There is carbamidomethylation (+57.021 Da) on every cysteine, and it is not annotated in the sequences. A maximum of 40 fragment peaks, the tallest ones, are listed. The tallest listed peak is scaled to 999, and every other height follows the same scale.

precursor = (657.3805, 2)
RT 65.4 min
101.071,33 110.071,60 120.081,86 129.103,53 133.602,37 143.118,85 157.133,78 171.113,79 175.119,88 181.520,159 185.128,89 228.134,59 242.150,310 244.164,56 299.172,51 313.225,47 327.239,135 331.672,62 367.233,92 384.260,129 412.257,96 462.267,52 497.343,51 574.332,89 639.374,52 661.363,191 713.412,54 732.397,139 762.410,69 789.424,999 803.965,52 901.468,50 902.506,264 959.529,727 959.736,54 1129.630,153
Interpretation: LAGLGLGASGLQTR 99%
Modified residues: none
Elemental formula: C56H100N18O18
Calculated mass: 1312.7463 Da
Precursor error: +0.1 ppm
Share of listed intensity explained: 75%
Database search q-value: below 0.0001
Protein match: Uncharacterized protein (TGME49_214140, S8EW31)
Organism: Toxoplasma gondii
Interpreted peaks: 175.119 y1; 574.332 y5; 661.363 y6; 732.397 y7; 789.424 y8; 902.506 y9; 959.529 y10; 1129.630 y12; 185.128 b2; 242.150 b3; 412.257 b5; 157.133 a2; 384.260 a5; 143.118 GL-CO internal; 171.113 GL internal; 228.134 GLG internal; 299.172 GLQ internal; 101.071 imm. Q

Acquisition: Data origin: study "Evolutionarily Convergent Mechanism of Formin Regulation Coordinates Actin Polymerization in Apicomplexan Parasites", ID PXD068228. The sample comes from Toxoplasma gondii ME49. Sample details: strain: ME49; extract: in-gel tryptic digest. The protease used was trypsin. Spectra from Orbitrap Eclipse.